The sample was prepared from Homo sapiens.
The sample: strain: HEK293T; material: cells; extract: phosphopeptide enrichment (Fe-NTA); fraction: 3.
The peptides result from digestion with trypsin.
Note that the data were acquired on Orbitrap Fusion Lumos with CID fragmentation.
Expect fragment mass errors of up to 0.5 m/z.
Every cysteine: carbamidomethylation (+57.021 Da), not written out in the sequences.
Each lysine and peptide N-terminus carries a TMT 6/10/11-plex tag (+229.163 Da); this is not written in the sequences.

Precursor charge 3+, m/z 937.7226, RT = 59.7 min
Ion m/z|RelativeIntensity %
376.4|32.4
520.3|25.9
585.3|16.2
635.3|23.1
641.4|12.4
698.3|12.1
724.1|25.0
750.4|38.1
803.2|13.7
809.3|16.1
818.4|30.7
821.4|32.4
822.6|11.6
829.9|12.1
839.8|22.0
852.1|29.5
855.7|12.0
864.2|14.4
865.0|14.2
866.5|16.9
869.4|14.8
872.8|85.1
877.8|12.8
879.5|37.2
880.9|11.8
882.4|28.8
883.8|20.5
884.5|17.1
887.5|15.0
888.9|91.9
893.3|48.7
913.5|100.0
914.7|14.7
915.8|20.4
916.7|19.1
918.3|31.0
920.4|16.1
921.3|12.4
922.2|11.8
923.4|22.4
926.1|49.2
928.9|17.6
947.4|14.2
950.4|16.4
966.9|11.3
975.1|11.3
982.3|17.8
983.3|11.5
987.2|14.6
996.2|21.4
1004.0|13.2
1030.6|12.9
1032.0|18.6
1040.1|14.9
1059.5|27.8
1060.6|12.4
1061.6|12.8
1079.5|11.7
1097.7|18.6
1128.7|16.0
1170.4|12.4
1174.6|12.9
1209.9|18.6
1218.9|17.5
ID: ILEGDNGMDS(+79.97)DM(+15.99)EEEADDGSK [probable, 85%]; alternatively ILEGDNGM(+15.99)DS(+79.97)DMEEEADDGSK [outside chance, 10%]
Mods: phosphorylation on S10 and oxidation on M12
Theoretical neutral mass: 2810.1553 Da
Cleavages seen: 10 of 20
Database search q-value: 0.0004
From protein: Caspase activity and apoptosis inhibitor 1 (CAAP1, Q9H8G2)
Position in protein: 194-214
Order not fixed by the main ion series: I1-E3, G4-M8, S10-E13, G19-S20
Assignments (best match): [(376.4, "y1"), (520.3, "y3"), (635.3, "y4"), (750.4, "y5"), (821.4, "y6"), (950.4, "y7"), (1079.5, "y8"), (585.3, "b3"), (1059.5, "b8"), (1174.6, "b9"), (1218.9, "b20++"), (893.3, "y14-H3PO4++"), (882.4, "b14-H3PO4++"), (982.3, "b16-H3PO4++"), (1040.1, "b17-H3PO4++"), (1097.7, "b18-H3PO4++"), (1060.6, "b8 iso1")]